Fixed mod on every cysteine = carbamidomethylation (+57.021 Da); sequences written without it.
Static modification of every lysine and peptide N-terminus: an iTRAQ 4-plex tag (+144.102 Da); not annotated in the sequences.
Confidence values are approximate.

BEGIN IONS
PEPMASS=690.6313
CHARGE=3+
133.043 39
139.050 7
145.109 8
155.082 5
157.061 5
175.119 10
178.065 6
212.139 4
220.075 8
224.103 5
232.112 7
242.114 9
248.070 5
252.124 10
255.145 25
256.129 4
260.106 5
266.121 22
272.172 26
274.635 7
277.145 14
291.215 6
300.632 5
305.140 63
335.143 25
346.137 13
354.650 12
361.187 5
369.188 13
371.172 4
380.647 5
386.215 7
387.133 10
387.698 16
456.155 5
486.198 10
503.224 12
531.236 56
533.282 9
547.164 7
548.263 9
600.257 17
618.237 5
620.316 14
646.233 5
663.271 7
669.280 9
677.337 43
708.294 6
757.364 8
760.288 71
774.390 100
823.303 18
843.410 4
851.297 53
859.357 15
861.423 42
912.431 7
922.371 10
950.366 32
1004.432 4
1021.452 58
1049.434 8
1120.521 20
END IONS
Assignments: 175.119 = y1 | 272.172 = y2 | 386.215 = y3 | 533.282 = y4 | 620.316 = y5 | 677.337 = y6 | 774.390 = y7 | 387.698 = y7²⁺ | 861.423 = y8 | 1021.452 = y9 | 1120.521 = y10 | 305.140 = b1 | 531.236 = b3 | 851.297 = b5 | 950.366 = b6 | 1049.434 = b7 | 255.145 = y2-NH3 | 369.188 = y3-NH3 | 757.364 = y7-NH3 | 843.410 = y8-H2O | 1004.432 = y9-NH3 | 277.145 = a1 | 823.303 = a5 | 922.371 = a6 | 155.082 = internal-PG | 220.075 = internal-CS-CO | 224.103 = internal-SPG-H2O | 232.112 = internal-CV-CO | 242.114 = internal-SPG | 248.070 = internal-CS | 260.106 = internal-CV | 387.133 = internal-PEC | 503.224 = internal-PGSFN | 547.164 = internal-PECC | 646.233 = internal-PECCV | 133.043 = imm. C(cam) | 145.109 = whole tag
Interpretation: CPECCVVCSPGSFNPR
Reliability: confident, 99%
Close rivals: none found
Modified residues: only the fixed ones
Error: +0.6 ppm
Bond coverage: 13 of 15
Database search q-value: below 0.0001
From protein: Zona pellucida-binding protein 1 (Zpbp, Q62522)
Precursor neutral mass: 2068.872 Da
Residues the ladder does not order: P2-E3

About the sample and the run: Sample organism: Mus musculus. Experimental condition: material: sperm; itraq mix: Cmtm4 knockout and wild type. Proteins were proteolysed with trypsin. Spectra were acquired on Q Exactive.